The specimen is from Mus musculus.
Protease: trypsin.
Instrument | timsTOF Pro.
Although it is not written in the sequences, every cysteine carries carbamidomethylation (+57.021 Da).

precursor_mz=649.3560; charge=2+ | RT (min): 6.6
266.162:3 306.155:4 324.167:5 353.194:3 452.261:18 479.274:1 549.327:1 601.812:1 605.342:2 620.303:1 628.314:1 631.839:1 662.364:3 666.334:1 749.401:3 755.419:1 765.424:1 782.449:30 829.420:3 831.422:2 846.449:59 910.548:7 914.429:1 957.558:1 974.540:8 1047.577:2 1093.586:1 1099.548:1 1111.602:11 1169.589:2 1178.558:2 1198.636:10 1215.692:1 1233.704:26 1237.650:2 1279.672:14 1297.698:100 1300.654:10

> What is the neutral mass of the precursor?
Multiplying (m/z − 1.00728) by 2 gives a neutral mass of 1296.697 Da.

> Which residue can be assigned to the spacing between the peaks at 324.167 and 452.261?
Observed 128.094, residue mass 128.095, matched to lysine (K).

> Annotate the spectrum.
605.342 = y5, 662.364 = y6, 749.401 = y7, 846.449 = y8, 974.540 = y9, 1111.602 = y10, 1198.636 = y11, 324.167 = b3, 452.261 = b4, 782.449 = y8-CH4SO, 829.420 = y8-NH3, 910.548 = y9-CH4SO, 1093.586 = y10-H2O, 306.155 = b3-H2O, 1297.698 = precursor, 353.194 = int SHK

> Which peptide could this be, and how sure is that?
VSHKPSGLVM(ox)AR
P(correct): 99%
Could also be: -

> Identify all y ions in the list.
y5, y6, y7, y8, y9, y10 and y11.

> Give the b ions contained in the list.
b3 and b4.